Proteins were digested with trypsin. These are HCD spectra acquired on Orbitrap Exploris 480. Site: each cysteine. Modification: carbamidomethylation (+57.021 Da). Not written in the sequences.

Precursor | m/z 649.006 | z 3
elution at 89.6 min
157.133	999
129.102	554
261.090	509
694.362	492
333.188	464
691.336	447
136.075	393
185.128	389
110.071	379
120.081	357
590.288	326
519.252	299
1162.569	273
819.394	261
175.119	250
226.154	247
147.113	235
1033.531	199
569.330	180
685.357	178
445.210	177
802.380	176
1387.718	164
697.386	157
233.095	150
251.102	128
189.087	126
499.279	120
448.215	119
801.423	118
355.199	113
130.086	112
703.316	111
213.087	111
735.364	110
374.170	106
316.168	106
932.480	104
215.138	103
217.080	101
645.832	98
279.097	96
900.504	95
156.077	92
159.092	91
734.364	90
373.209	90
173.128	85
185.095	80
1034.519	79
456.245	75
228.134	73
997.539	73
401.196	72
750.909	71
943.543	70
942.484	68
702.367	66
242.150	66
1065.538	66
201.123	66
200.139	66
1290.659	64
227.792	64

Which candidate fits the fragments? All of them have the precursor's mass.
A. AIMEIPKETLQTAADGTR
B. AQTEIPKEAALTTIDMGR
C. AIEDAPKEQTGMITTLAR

A fits best.

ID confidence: 99%
Fragment matches:
m/z 157.133: a2
m/z 261.090: internal ME
m/z 694.362: y13^2+
m/z 333.188: y3
m/z 691.336: y7
m/z 185.128: b2
m/z 590.288: y6
m/z 519.252: y5
m/z 1162.569: y11
m/z 819.394: y8
m/z 175.119: y1
m/z 226.154: internal PK
m/z 1033.531: y10
m/z 569.330: internal PKETL
m/z 685.357: y13-H2O^2+
m/z 445.210: b4
m/z 1387.718: y13
m/z 697.386: internal PKETLQ
m/z 233.095: internal ME-CO
m/z 448.215: y4
m/z 355.199: internal PKE
m/z 316.168: b3
m/z 932.480: y9
m/z 215.138: internal TL
m/z 645.832: y12^2+
m/z 456.245: internal PKET
m/z 401.196: y8-H2O^2+
m/z 750.909: y14^2+
m/z 242.150: internal LQ
m/z 1290.659: y12